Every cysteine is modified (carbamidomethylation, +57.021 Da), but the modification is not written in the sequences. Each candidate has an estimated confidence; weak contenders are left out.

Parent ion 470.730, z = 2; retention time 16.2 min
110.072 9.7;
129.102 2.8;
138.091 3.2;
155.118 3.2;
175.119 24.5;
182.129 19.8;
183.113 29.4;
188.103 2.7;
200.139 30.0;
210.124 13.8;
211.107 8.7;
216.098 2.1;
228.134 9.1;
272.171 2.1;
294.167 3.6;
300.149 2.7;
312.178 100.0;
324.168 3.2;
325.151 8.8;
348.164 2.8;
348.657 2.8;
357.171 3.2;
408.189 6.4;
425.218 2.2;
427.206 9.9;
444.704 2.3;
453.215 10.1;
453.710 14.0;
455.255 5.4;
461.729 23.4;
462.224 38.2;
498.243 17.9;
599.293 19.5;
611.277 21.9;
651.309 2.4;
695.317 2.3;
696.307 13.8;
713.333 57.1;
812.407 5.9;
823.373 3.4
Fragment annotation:
110.072 immonium H
175.119 y1+
188.103 int. NT-CO
200.139 a2+
210.124 b2-H2O+
211.107 b2-NH3+
216.098 int. NT
228.134 b2+
294.167 y2-H2O+
300.149 y5++
312.178 y2+
324.168 b3-H2O+
325.151 b3-NH3+
348.164 y6-H2O++
348.657 y6-NH3++
357.171 y6++
425.218 b4-H2O+
427.206 y3+
461.729 parent-H2O++
462.224 parent-NH3++
498.243 y4+
599.293 y5+
611.277 b6-H2O+
695.317 y6-H2O+
696.307 y6-NH3+
713.333 y6+
812.407 y7+
Ranking:
* QVNTADHR - 0.90
Protein match: FAS-associated factor 2 (FAF2, Q96CS3); Residues: 70-77; Protein's organism: Homo sapiens; Order not fixed by the main ion series: none

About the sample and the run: The material is from Homo sapiens. Fragmentation = HCD.